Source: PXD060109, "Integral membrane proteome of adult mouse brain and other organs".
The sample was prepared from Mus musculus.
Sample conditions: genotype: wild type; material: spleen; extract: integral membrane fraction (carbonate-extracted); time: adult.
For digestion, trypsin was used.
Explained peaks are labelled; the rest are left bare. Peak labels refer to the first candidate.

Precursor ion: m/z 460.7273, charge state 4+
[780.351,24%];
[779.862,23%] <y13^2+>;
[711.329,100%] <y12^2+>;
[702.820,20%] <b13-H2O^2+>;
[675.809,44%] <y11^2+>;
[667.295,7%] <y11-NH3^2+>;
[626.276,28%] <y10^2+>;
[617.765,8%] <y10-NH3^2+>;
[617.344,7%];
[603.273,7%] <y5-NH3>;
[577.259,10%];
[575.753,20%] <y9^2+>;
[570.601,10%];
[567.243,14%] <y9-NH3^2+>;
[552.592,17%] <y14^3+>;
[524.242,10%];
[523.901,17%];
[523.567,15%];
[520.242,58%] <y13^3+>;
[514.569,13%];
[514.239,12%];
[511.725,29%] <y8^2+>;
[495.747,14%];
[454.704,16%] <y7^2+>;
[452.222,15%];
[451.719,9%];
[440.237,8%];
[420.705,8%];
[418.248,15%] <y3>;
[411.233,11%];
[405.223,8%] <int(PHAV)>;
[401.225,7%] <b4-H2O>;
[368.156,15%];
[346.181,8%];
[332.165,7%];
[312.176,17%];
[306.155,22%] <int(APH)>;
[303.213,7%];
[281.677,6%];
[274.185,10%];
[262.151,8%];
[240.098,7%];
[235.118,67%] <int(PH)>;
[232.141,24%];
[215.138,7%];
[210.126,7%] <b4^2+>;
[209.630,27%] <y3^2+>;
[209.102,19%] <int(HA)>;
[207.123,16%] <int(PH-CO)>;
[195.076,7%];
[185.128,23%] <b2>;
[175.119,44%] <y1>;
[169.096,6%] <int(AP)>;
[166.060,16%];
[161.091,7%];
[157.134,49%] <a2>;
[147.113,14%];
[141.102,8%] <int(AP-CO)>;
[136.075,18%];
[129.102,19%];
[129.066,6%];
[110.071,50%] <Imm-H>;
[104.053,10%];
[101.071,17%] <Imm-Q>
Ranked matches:
- IAPHAVTQNC[+57.0215]QSDSRR (0.99)
Formula: C73H122N28O26S | Calculated mass: 1838.8806 Da | Precursor mass error: -0.3 ppm | Explained intensity: 66% | Bond coverage: 10 of 15 | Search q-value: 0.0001 | Source protein: GTPase, IMAP family member 7 (Gimap7, Q8R379) | Neutral mass: 1838.880 Da | Stretches of unproven order: I1-A2, C10-D13, S14-R15